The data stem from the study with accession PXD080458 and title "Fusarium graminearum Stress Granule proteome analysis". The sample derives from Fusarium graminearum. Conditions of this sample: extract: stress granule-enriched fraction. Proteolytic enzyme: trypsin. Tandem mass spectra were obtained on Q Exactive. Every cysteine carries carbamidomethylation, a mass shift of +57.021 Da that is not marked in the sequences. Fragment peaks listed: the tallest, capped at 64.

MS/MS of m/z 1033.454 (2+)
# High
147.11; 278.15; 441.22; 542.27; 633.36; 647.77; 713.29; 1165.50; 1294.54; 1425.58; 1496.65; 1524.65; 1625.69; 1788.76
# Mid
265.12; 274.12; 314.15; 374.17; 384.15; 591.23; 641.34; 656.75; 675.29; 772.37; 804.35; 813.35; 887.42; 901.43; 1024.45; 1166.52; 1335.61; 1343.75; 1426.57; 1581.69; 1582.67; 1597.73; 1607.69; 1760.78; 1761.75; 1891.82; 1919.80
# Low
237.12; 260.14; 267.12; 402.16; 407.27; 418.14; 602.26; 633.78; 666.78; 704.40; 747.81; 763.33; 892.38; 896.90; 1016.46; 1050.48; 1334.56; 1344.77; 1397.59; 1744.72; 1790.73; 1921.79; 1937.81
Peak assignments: y1 +K = 147.11, y2 +M = 278.15, y3 +Y = 441.22, y4 +T = 542.27, y5 +V = 641.34, y6 +M = 772.37, y7 +E = 901.43, y10 +RYD = 1335.61, y14^2 = 896.90, b2 +LC = 274.12, b5 +EQA = 602.26, b7 +ER = 887.42, b8 +Y = 1050.48, b9 +D = 1165.50, b10 +E = 1294.54, b10^2 = 647.77, b11 +M = 1425.58, b11^2 = 713.29, b12 +V = 1524.65, b13 +T = 1625.69, b13^2 = 813.35, b14 +Y = 1788.76, b15 +M = 1919.80, y2-18 = 260.14, b13-18 = 1607.69, b13-18^2 = 804.35, a11 = 1397.59, a12 = 1496.65, a14 = 1760.78, a15 = 1891.82, precursor-18^2 = 1024.45, int(TY-28) = 237.12, int(TY) = 265.12, int(CEQ) = 418.14
Call: LCEQAERYDEMVTYMK
Conf.: high
Chemical formula: C87H136N22O30S3; Backbone bonds with an ion: 12 of 15; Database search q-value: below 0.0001; Protein: 14-3-3 domain-containing protein (FUG_LOCUS257635, A0A4E9ECY4); Location: 32-47; Observed mass: 2064.893 Da; Residues the ladder does not order: L1-C2, E3-A5